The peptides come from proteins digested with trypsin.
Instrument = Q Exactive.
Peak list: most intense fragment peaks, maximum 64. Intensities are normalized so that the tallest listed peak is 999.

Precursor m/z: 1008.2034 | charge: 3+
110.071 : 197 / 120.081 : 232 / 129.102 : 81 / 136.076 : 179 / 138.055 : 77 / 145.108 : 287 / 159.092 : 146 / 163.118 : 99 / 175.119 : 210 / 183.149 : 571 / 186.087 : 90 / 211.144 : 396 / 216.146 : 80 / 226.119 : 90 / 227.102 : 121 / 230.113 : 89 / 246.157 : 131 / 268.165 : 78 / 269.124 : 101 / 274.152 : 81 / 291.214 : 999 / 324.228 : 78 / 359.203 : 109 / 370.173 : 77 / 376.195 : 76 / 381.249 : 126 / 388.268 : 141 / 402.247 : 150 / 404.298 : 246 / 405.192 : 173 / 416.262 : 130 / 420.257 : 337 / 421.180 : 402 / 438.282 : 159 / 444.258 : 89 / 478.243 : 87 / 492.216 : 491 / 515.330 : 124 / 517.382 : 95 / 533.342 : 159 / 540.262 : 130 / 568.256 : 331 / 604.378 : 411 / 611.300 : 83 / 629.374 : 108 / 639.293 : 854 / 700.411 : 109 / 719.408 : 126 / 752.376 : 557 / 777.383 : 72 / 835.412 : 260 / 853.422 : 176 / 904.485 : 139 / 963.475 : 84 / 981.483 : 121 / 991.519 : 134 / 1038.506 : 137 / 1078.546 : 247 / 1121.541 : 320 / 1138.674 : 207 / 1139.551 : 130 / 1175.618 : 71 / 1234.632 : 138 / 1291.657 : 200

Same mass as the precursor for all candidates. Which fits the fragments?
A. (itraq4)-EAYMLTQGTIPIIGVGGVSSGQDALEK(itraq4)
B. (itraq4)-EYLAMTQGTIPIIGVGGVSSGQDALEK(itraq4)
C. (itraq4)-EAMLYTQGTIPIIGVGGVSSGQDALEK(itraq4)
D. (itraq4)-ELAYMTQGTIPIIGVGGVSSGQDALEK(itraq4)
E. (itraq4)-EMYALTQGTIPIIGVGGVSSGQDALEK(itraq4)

Answer: E ((itraq4)-EMYALTQGTIPIIGVGGVSSGQDALEK(itraq4)). Matched ions (b and y): 17 for A, 16 for B, 16 for C, 16 for D and 19 for E.

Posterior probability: 99%
Explained peaks:
Imm-Y: 136.076
cleaved tag: 145.108
internal IP-CO: 183.149
internal QG: 186.087
internal IP: 211.144
internal TQ: 230.113
a1: 246.157
b1: 274.152
y1: 291.214
internal IPI: 324.228
internal PIIG: 381.249
y2-H2O: 402.247
b2: 405.192
y2: 420.257
y3-H2O: 515.330
y3: 533.342
a3: 540.262
b3: 568.256
y4: 604.378
a4: 611.300
b4: 639.293
y5: 719.408
b5: 752.376
b6-H2O: 835.412
b6: 853.422
y7: 904.485
b7-H2O: 963.475
b7: 981.483
y8: 991.519
b8: 1038.506
y9: 1078.546
b9-H2O: 1121.541
b9: 1139.551
y11: 1234.632
y12: 1291.657